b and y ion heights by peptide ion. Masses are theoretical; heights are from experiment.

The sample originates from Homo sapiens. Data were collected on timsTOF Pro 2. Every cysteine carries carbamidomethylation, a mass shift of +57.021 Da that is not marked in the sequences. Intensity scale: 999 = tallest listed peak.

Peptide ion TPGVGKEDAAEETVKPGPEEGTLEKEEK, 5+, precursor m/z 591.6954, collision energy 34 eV
mass=256.129, height=736 = b3
mass=355.198, height=364 = b4
mass=388.213, height=739 = y6++
mass=392.695, height=805 = b8++
mass=405.198, height=759 = y3
mass=463.733, height=426 = b10++
mass=528.254, height=302 = b11++
mass=531.769, height=438 = y9++
mass=533.293, height=685 = y4
mass=592.775, height=488 = b12++
mass=643.299, height=565 = b13++
mass=644.817, height=643 = y11++
mass=662.336, height=333 = y5
mass=669.357, height=325 = b7
mass=673.328, height=225 = y12++
mass=721.854, height=999 = y13++
mass=775.420, height=585 = y6
mass=784.384, height=287 = b8
mass=785.902, height=829 = y14++
mass=835.436, height=383 = y15++
mass=855.421, height=674 = b9
mass=876.467, height=89 = y7
mass=885.960, height=771 = y16++
mass=926.458, height=449 = b10
mass=933.489, height=515 = y8
mass=950.481, height=507 = y17++
mass=1015.002, height=484 = y18++
mass=1055.500, height=275 = b11
mass=1062.531, height=341 = y9
mass=1285.591, height=352 = b13
mass=1345.648, height=349 = y12

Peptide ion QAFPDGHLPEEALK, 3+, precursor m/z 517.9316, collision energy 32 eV
mass=343.690, height=515 = y6++
mass=347.171, height=472 = b3
mass=460.277, height=212 = y4
mass=603.312, height=409 = y11++
mass=686.372, height=999 = y6
mass=753.331, height=221 = b7
mass=799.456, height=448 = y7
mass=1205.616, height=218 = y11

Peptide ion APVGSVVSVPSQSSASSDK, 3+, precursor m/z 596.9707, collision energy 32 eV
mass=349.172, height=423 = y3
mass=412.219, height=534 = b5
mass=436.204, height=757 = y4
mass=497.228, height=911 = y10++
mass=507.241, height=999 = y5
mass=511.287, height=507 = b6
mass=594.273, height=377 = y6
mass=610.356, height=342 = b7
mass=681.305, height=522 = y7
mass=697.388, height=607 = b8
mass=796.456, height=411 = b9
mass=809.364, height=192 = y8
mass=810.907, height=342 = y17++
mass=896.396, height=765 = y9
mass=993.448, height=380 = y10

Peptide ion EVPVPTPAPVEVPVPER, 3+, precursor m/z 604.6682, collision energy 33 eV
mass=326.171, height=772 = b3
mass=401.214, height=999 = y3
mass=425.239, height=803 = b4
mass=500.283, height=257 = y4
mass=522.292, height=405 = b5
mass=597.336, height=662 = y5
mass=696.404, height=686 = y6
mass=791.430, height=643 = b8
mass=825.446, height=827 = y7
mass=1021.568, height=699 = y9

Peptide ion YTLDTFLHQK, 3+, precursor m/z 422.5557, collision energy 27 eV
mass=275.171, height=684 = y2
mass=378.202, height=733 = b3
mass=412.230, height=777 = y3
mass=525.314, height=999 = y4
mass=672.383, height=809 = y5
mass=773.430, height=375 = y6
mass=888.457, height=461 = y7
mass=1001.541, height=195 = y8